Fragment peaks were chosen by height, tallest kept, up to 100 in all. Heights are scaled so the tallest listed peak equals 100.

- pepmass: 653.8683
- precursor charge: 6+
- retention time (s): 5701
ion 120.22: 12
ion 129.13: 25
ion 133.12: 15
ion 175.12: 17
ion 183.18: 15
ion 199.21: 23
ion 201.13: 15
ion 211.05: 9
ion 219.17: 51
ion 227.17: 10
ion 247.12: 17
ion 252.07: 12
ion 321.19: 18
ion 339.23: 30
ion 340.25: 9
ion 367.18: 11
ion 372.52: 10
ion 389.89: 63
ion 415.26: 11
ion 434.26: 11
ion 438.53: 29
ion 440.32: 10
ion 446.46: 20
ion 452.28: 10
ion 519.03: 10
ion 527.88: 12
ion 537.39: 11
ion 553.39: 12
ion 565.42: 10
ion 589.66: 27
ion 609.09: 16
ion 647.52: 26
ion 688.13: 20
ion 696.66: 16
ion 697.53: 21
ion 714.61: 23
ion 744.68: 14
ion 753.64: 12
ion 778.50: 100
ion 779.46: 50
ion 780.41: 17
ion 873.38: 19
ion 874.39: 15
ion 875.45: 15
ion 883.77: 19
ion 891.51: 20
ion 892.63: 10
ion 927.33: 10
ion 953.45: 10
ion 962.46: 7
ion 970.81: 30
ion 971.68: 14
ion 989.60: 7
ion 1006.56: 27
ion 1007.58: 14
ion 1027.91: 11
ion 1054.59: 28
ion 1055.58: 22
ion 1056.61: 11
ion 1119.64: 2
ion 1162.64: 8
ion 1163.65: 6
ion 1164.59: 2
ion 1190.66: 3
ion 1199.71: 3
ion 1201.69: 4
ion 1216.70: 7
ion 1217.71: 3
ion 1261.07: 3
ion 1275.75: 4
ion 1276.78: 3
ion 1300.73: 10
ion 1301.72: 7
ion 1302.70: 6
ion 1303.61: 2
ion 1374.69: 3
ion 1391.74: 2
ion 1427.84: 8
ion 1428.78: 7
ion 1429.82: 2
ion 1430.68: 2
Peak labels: y1 175.12 | y3 440.32 | y4 553.39 | y6 778.50 | y6 2+ 389.89 | y7 891.51 | y7 2+ 446.46 | y8 1006.56 | y9 1119.64 | y10 1216.70 | y10 2+ 609.09 | y12 1427.84 | y12 2+ 714.61 | y15 2+ 883.77 | y23 2+ 1261.07 | b2 247.12 | b12 1300.73 | a2 219.17 | y24 3+ or y7-H2O 873.38 | immonium F 120.22 | y6 isotope 779.46 | y7 isotope 892.63 | y8 isotope 1007.58 | y10 isotope 1217.71 | b12 isotope 1301.72 | y12 isotope 1428.78
What it could be:
  VFPMDAKPSLLTPPGSILISSPIKPNPLDLPQLQHR at M+1 (confidence 65%)
  VFPMDAKPSLLTPPGSILISSPIKPN[Deamidated]PLDLPQLQHR (confidence 20%)
  something unlisted (confidence 15%)

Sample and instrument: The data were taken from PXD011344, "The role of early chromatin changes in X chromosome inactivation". The sample was obtained from Mus musculus. Recorded for this sample: strain: TX1072 female embryonic stem cell line or derived clone; material: embryonic stem cell nuclear extract; extract: anti-FLAG immunoprecipitation, on-bead digest. The peptides come from proteins digested with trypsin. MS/MS on Orbitrap Fusion, fragmentation by HCD. Fragment masses are of low resolution, good to about 0.5 m/z.